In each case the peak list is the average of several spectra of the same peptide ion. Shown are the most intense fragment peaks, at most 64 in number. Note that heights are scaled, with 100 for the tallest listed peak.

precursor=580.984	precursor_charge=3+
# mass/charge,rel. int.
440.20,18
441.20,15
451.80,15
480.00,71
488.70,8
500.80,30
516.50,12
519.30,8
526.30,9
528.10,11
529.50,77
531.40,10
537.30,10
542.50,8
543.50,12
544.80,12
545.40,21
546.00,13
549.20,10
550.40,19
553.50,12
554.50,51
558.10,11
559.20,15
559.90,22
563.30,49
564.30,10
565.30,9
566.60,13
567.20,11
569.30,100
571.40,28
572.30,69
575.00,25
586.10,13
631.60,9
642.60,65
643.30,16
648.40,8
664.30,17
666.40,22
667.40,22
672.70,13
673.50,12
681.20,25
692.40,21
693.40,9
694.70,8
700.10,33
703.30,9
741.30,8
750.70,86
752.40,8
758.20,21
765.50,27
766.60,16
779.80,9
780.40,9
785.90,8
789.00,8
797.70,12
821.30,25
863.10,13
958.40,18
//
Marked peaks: {"y5": 563.30, "y6 +E": 692.40, "y7 +E": 821.30, "y8 +H": 958.40, "y8^2+": 480.00, "y9^2+ +V": 529.50, "y10^2+ +I": 586.10, "y11^2+ +L": 642.60, "y12^2+ +D": 700.10, "y13^2+ +T": 750.70, "b5": 571.40, "y13-H2O^2+": 741.30, "b4-H2O": 440.20, "b14-H2O^2+": 789.00, "y5 M+1": 564.30, "y6 M+1": 693.40}
Best hit: QITDLIVHEETTLTK
Confidence: very strong
Modifications: none
Intensity explained: 39%

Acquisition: Sampled organism(s): Schizosaccharomyces pombe. Method used for fragmentation: CID. Low-resolution MS/MS; allow 0.5 m/z on fragment masses.